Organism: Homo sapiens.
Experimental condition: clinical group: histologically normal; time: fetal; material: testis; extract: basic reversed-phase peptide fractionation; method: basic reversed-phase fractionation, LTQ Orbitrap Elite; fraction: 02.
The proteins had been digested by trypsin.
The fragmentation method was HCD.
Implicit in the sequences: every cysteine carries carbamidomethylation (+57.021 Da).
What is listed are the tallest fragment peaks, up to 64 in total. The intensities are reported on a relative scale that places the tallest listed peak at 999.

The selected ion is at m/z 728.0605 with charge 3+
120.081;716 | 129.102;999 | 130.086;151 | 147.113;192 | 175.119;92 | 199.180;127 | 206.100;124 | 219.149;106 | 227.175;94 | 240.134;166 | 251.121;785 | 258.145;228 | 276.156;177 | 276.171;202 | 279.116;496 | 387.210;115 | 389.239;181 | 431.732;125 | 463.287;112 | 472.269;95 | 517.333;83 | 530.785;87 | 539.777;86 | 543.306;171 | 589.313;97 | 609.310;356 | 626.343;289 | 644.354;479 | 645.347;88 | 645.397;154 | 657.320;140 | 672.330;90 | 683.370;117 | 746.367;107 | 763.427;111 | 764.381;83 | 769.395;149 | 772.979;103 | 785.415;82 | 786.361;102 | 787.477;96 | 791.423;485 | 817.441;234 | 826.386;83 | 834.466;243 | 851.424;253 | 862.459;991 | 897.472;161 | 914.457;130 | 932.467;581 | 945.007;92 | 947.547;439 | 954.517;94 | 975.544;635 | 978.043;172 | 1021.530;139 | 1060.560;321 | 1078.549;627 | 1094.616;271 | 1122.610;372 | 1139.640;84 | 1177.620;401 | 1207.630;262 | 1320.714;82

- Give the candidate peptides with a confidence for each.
  RLAMATFALFKDGDQKLEK (0.99)

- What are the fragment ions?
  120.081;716 imm. F | 129.102;999 y1-H2O | 130.086;151 y1-NH3 | 147.113;192 y1 | 175.119;92 ? | 199.180;127 ? | 206.100;124 ? | 219.149;106 ? | 227.175;94 ? | 240.134;166 ? | 251.121;785 ? | 258.145;228 y2-H2O | 276.156;177 y2 | 276.171;202 int FK | 279.116;496 ? | 387.210;115 b7-H2O++ | 389.239;181 y3 | 431.732;125 b8++ | 463.287;112 ? | 472.269;95 b4 | 517.333;83 y4 | 530.785;87 y9++ | 539.777;86 ? | 543.306;171 b5 | 589.313;97 ? | 609.310;356 ? | 626.343;289 b6-H2O | 644.354;479 b6 | 645.347;88 ? | 645.397;154 y5 | 657.320;140 ? | 672.330;90 ? | 683.370;117 b12++ | 746.367;107 ? | 763.427;111 a7 | 764.381;83 ? | 769.395;149 b14++ | 772.979;103 ? | 785.415;82 ? | 786.361;102 ? | 787.477;96 ? | 791.423;485 b7 | 817.441;234 y7 | 826.386;83 ? | 834.466;243 a8 | 851.424;253 ? | 862.459;991 b8 | 897.472;161 b16++ | 914.457;130 y8-H2O | 932.467;581 y8 | 945.007;92 b17-H2O++ | 947.547;439 a9 | 954.517;94 ? | 975.544;635 b9 | 978.043;172 ? | 1021.530;139 ? | 1060.560;321 y9 | 1078.549;627 ? | 1094.616;271 a10 | 1122.610;372 b10 | 1139.640;84 ? | 1177.620;401 ? | 1207.630;262 y10 | 1320.714;82 y11

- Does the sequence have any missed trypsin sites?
  It contains 3, located after R1, K11 and K16.

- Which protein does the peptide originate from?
  Steroid 17-alpha-hydroxylase/17,20 lyase (CYP17A1, P05093), residues 126 to 144.